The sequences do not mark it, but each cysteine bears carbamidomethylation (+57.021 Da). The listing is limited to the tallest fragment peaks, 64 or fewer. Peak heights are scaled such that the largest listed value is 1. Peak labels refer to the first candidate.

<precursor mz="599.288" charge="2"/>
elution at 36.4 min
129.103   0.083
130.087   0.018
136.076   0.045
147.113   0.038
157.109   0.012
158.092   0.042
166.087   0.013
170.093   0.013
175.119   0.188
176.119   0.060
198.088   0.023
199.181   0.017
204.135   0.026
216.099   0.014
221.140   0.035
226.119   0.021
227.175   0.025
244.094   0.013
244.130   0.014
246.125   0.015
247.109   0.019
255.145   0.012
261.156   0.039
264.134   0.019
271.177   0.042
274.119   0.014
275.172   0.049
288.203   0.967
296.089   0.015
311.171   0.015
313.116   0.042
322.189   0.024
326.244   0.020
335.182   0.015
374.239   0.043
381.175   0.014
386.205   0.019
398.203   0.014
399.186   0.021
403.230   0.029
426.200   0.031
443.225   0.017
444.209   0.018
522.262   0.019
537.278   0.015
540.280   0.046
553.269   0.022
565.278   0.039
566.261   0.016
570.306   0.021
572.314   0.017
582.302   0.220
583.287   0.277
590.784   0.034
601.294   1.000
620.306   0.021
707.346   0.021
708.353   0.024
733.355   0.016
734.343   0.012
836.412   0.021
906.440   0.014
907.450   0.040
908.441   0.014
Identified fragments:
175.119: y1
620.306: y5
707.346: y6
906.440: y8
157.109: y1-H2O
158.092: y1-NH3
274.119: b2-H2O
264.134: a2
590.784: precursor-NH3++
136.076: imm Y
Hits: {"QYAQSTAICR": "90%"}
Elemental formula: C49H80N16O17S; Calculated mass: 1196.5608 Da; Observed mass: 1196.561 Da

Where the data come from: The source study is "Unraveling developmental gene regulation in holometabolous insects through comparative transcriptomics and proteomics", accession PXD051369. Sample source (organism): Bombyx mori. Conditions of this sample: material: whole animal; time: egg, freshly laid (white); stage: egg. The protein sample was treated with trypsin for digestion. The instrument was Orbitrap Exploris 480, and the fragmentation method was HCD.